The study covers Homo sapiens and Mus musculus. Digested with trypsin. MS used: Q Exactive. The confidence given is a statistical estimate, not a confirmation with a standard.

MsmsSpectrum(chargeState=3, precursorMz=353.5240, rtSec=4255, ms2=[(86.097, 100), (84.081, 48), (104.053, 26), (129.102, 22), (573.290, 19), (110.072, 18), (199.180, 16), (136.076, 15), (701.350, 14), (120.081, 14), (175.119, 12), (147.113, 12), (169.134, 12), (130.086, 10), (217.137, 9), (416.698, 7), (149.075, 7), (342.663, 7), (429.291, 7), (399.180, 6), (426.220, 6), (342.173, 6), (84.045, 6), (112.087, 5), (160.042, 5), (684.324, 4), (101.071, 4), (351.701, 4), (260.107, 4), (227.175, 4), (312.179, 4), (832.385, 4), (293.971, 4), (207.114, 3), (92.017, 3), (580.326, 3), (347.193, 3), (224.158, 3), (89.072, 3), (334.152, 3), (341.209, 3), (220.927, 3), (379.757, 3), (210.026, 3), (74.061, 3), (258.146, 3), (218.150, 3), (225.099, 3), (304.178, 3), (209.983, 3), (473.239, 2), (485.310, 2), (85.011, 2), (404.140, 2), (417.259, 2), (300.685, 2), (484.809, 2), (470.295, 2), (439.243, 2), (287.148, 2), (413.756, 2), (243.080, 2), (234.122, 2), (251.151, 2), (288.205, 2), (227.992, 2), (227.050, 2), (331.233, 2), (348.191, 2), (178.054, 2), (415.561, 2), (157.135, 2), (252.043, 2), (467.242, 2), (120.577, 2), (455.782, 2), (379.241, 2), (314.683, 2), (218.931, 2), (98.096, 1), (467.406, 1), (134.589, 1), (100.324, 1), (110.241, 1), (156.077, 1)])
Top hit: LLMQFNHR, probability 99%
Modified residues: none; Molecular formula: C47H75N15O11S; Calculated monoisotopic mass: 1057.5491 Da; Backbone bonds with an ion: 7 of 7; Observed mass: 1057.550 Da; Residues whose order the peaks leave open: none
What each peak is: 84.045: imm. Q-NH3 | 86.097: imm. L/I | 101.071: imm. Q | 104.053: imm. M | 110.072: imm. H | 112.087: imm. R-NH3 | 120.081: imm. F | 175.119: y1 | 199.180: a2 | 227.175: b2 | 260.107: internal MQ | 287.148: y4++ | 312.179: y2 | 342.663: y5-NH3++ | 399.180: internal FNH | 416.698: y6++ | 426.220: y3 | 473.239: y7++ | 573.290: y4 | 684.324: y5-NH3 | 701.350: y5 | 832.385: y6